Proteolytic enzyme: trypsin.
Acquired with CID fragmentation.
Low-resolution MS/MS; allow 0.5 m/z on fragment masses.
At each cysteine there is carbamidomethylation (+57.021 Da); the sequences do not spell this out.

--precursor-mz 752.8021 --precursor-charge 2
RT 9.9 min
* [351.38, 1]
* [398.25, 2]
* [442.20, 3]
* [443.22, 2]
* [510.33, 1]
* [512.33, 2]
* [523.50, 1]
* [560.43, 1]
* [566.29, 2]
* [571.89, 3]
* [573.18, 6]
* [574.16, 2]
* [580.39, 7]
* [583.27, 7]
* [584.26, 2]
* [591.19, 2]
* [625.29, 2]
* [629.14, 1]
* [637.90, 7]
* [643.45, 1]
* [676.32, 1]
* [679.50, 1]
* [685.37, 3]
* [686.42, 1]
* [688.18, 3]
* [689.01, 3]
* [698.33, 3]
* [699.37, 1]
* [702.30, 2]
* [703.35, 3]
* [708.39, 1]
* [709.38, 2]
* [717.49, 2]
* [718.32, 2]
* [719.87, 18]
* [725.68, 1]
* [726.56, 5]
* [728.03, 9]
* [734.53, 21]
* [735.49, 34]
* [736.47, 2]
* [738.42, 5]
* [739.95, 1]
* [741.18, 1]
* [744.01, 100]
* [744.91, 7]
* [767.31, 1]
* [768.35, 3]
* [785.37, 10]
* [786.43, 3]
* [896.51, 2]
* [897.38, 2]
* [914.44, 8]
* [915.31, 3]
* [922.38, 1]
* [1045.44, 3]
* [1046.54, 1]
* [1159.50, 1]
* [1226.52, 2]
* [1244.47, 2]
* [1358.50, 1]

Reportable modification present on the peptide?
None to report.

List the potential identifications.
ETDNMESDANHNK
Posterior probability: 99%

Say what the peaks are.
* 398.25 = y3
* 512.33 = y4
* 583.27 = y5
* 698.33 = y6
* 785.37 = y7
* 914.44 = y8
* 1045.44 = y9
* 580.39 = y10^2+
* 637.90 = y11^2+
* 1244.47 = b11
* 768.35 = y7-NH3
* 897.38 = y8-NH3
* 442.20 = b4-H2O
* 573.18 = b5-H2O
* 702.30 = b6-H2O
* 703.35 = b6-NH3
* 744.01 = precursor-H2O^2+
* 584.26 = y5 isotope
* 699.37 = y6 isotope
* 786.43 = y7 isotope
* 915.31 = y8 isotope
* 1046.54 = y9 isotope

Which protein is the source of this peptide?
GOLD domain-containing protein (A0A8W8K184), residues 119 to 131 (shared; other genes: 1).

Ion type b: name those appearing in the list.
b11.

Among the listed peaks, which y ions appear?
y3, y4, y5, y6, y7, y8, y9, y10 and y11.